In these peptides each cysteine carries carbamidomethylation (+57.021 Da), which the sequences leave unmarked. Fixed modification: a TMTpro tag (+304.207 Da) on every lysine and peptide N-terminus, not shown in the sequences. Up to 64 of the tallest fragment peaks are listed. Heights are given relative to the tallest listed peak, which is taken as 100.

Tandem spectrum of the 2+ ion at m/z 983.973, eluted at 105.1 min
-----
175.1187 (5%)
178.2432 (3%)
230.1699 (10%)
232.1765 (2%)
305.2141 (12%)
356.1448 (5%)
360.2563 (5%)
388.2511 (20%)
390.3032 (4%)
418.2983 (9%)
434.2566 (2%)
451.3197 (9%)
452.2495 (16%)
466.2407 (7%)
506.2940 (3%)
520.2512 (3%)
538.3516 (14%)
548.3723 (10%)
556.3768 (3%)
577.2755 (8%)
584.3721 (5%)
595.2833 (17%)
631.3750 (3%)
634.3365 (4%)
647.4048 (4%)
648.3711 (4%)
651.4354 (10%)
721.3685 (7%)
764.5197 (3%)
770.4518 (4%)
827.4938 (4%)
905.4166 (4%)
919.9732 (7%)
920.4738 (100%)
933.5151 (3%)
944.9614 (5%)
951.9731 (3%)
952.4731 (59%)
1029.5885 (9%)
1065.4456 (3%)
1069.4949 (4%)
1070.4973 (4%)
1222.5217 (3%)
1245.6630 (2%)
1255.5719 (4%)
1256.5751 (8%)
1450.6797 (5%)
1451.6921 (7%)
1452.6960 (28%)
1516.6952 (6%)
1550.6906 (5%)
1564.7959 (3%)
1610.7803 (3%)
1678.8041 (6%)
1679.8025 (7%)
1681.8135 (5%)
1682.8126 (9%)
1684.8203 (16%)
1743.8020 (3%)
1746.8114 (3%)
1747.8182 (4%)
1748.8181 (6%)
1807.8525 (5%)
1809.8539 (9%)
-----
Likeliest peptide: M[+15.9949]PVWYIM[+15.9949]DEFGSR
Confidence in the match: 90%
Other possibilities: none
Theoretical neutral mass: 1965.9289 Da
Intensity explained: 18%
Bond coverage: 5 of 12
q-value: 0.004
Neutral mass: 1965.931 Da
Peak assignments:
175.12	y1
466.24	y4
595.28	y5
452.25	b1
648.37	b3
577.28	y5-H2O
1069.49	y9-CH4SO
1255.57	y10-CH4SO
1451.69	y12-CH4SO
584.37	b3-CH4SO
770.45	b4-CH4SO
933.52	b5-CH4SO
951.97	precursor-CH4SO(2+)
305.21	intact tag
1070.50	y9-CH4SO 13C

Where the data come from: Species sampled: Homo sapiens. The study asks how threonine and the tRNA t6A-modifying enzyme YRDC support elevated translation in glioblastoma stem cells. Proteomes of patient-derived glioblastoma stem cells grown in control or threonine-altered medium were compared using multiplexed TMTpro labelling. Digested with trypsin. Acquisition: HCD on Orbitrap Fusion Lumos.